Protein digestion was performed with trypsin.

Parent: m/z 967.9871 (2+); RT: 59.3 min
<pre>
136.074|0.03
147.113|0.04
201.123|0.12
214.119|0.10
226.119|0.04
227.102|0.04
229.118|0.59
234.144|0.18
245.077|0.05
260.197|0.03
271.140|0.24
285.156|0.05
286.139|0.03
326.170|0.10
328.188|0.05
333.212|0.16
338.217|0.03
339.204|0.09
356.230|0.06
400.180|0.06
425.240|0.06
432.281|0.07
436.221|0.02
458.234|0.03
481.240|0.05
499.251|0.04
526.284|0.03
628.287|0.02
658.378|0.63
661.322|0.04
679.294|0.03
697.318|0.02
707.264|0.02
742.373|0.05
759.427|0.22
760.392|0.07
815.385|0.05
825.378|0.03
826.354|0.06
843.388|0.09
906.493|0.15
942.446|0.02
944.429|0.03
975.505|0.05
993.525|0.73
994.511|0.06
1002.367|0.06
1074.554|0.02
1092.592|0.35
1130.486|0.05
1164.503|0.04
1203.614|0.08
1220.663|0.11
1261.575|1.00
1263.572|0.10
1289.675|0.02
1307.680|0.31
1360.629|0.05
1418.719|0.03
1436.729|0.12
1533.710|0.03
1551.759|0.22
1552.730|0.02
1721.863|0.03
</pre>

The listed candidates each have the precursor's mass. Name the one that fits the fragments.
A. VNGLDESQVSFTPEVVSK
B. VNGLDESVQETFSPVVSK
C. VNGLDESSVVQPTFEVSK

Answer: A

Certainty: very high
Peak labels:
y1: 147.113
y2: 234.144
y3: 333.212
y4: 432.281
y6: 658.378
y7: 759.427
y8: 906.493
y9: 993.525
y10: 1092.592
y11: 1220.663
y12: 1307.680
y13: 1436.729
y14: 1551.759
y16: 1721.863
b2: 214.119
b3: 271.140
b5: 499.251
b6: 628.287
b8: 843.388
b9: 942.446
y9-H2O: 975.505
y11-NH3: 1203.614
y12-H2O: 1289.675
y13-H2O: 1418.719
b5-H2O: 481.240
b7-H2O: 697.318
b8-H2O: 825.378
b8-NH3: 826.354
a8: 815.385
internal-LD-CO: 201.123
internal-PE: 227.102
internal-LD: 229.118
internal-DE: 245.077
internal-NGL: 285.156
internal-GLD: 286.139
internal-PEV: 326.170
internal-EVV: 328.188
internal-NGLD: 400.180
internal-PEVV: 425.240